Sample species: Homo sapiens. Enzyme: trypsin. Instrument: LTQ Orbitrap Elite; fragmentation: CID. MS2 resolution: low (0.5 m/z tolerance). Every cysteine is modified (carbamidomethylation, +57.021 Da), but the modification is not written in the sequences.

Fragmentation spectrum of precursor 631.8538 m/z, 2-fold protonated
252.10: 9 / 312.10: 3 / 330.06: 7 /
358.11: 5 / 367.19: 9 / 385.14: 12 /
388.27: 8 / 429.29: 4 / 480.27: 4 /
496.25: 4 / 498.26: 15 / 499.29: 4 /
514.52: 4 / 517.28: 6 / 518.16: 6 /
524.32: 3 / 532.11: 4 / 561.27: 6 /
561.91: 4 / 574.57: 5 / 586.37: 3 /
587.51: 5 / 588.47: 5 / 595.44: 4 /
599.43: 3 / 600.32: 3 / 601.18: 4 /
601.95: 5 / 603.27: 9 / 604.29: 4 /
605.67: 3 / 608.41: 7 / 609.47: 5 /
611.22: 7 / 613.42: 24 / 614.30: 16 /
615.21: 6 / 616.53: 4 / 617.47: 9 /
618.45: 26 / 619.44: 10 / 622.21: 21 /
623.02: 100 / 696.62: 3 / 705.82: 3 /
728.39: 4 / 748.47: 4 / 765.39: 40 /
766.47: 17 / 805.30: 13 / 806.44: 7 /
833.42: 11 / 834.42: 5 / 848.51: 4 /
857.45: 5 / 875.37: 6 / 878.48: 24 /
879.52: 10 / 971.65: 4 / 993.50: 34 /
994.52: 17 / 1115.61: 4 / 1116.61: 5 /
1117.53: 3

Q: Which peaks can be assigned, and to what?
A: 388.27 y3 | 517.28 y4 | 618.45 y5 | 765.39 y6 | 878.48 y7 | 993.50 y8 | 561.27 y9^2 | 385.14 b3 | 498.26 b4 | 875.37 b7 | 1116.61 b9 | 600.32 y5-H2O | 748.47 y6-NH3 | 252.10 b2-H2O | 367.19 b3-H2O | 480.27 b4-H2O | 728.39 b6-H2O | 857.45 b7-H2O | 623.02 parent-H2O^2 | 619.44 y5+i | 766.47 y6+i | 879.52 y7+i | 994.52 y8+i | 1117.53 b9+i

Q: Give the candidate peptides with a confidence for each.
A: [+27.9949]-LKDLFTELQK, probable, 85%

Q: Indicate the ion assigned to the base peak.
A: At m/z 623.02: parent-H2O^2, corresponding to the whole peptide after loss of water.

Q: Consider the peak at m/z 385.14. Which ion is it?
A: m/z: 385.14 | Ion: b3 | Description: the first 3 residues (LKD), charge 1+

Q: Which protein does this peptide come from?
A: Integrin alpha-L (ITGAL, P20701), residues 320 to 329.

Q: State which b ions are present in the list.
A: b3, b4, b7 and b9.